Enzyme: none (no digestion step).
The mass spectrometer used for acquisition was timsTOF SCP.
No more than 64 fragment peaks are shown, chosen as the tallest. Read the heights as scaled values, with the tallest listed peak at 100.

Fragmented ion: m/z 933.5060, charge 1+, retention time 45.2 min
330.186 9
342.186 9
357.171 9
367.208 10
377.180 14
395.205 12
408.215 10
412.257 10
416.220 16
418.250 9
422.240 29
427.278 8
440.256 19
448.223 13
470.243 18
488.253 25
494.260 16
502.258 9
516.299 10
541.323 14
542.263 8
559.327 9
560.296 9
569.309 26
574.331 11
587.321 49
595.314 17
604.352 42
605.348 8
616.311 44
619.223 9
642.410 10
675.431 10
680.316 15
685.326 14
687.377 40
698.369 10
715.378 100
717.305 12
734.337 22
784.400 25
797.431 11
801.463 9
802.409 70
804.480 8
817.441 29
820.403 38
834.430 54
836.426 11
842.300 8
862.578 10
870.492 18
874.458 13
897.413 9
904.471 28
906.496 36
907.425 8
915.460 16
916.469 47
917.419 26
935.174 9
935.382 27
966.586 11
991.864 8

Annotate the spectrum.
377.18 internal TFQ
412.26 a(5)
422.24 b(5)-H2O
440.26 b(5)
448.22 internal ATFQ
488.25 internal PAATF
494.26 y(4)
559.33 a(6)
569.31 b(6)-H2O
587.32 b(6)
595.31 y(5)
616.31 internal PAATFQ
687.38 a(7)
715.38 b(7)
784.40 b(8)-H2O
802.41 b(8)
834.43 y(8)
916.47 prec-NH3

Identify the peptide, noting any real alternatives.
{"VPAATFQSI": "98%"}